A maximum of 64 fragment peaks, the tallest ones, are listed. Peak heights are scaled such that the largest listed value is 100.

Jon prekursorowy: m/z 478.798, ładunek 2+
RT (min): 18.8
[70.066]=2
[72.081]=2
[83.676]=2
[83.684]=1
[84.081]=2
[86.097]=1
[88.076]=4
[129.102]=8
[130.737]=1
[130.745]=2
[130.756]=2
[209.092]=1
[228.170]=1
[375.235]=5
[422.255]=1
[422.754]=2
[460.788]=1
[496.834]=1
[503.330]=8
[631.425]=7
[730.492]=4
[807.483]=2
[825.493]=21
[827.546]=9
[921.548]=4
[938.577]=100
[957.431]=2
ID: EPVKKSRL
Match confidence: 99%
PTMs: none | Monoisotopic mass: 955.5815 Da | Intensity explained: 33% | Backbone bonds with an ion: 6 of 7 | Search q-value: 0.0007 | Organism: Homo sapiens | Observed mass: 955.581 Da
Peak assignments: 70.07 (Imm-P), 72.08 (Imm-V), 84.08 (Imm-K-17), 86.10 (Imm-L/I), 209.09 (b2-18), 375.24 (y3), 503.33 (y4), 631.43 (y5), 730.49 (y6), 807.48 (b7-18), 825.49 (b7), 827.55 (y7)

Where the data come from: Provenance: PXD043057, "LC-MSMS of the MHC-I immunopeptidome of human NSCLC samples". The sample under study is from Homo sapiens. Experimental condition: material: lung tumor tissue; clinical group: non-small cell lung carcinoma; extract: MHC class I immunoprecipitation (W6/32), eluted peptides. Keep in mind that nobody digested this sample with a protease before measuring it. What were the spectra measured on? orbitrap.